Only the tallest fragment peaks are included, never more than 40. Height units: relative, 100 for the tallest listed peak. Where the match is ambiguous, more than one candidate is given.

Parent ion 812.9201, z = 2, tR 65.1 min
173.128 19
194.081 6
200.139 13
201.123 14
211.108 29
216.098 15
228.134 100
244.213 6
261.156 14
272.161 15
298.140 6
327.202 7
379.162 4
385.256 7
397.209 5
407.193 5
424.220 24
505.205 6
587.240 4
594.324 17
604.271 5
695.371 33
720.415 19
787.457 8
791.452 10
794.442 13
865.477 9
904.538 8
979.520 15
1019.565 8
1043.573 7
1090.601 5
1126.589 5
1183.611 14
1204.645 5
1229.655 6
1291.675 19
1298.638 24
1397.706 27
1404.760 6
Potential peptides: {"VQVDGFNAVTGIYNK": "99%"}
Error: -0.0 ppm
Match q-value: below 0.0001
Protein match: Phosphoglucomutase (PGM, O15820)
Observed mass: 1623.826 Da
Stretches of unproven order: V1-Q2, G11-I12, N14-K15
Marked peaks:
173.128 19 internal VT-CO
194.081 6 n/a
200.139 13 a2+
201.123 14 internal VT
211.108 29 b2-NH3+
216.098 15 n/a
228.134 100 b2+
244.213 6 n/a
261.156 14 y2+
272.161 15 internal AVT
298.140 6 n/a
327.202 7 b3+
379.162 4 n/a
385.256 7 n/a
397.209 5 n/a
407.193 5 y3-NH3+
424.220 24 y3+
505.205 6 n/a
587.240 4 n/a
594.324 17 y5+
604.271 5 n/a
695.371 33 y6+
720.415 19 n/a
787.457 8 n/a
791.452 10 n/a
794.442 13 y7+
865.477 9 y8+
904.538 8 n/a
979.520 15 y9+
1019.565 8 n/a
1043.573 7 n/a
1090.601 5 n/a
1126.589 5 y10+
1183.611 14 y11+
1204.645 5 n/a
1229.655 6 n/a
1291.675 19 n/a
1298.638 24 y12+
1397.706 27 y13+
1404.760 6 n/a
Likely co-fragmented peptide: VPAEWANAPLETVTK, 2+, precursor 813.43. Ions: 397.209 [b4+] | 787.457 [y7+] | 1043.573 [y10+] | 1229.655 [y11+]

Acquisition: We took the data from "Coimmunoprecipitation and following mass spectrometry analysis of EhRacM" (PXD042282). The material is from Entamoeba histolytica HM-1:IMSS. Recorded for this sample: strain: HM-1:IMSS; material: trophozoites; genotype: empty vector (pEhEx-HA mock); treatment: DSP crosslinking; medium: BIS medium; extract: anti-HA co-immunoprecipitation eluate. The protease here was trypsin. Acquisition instrument: Orbitrap Fusion Lumos.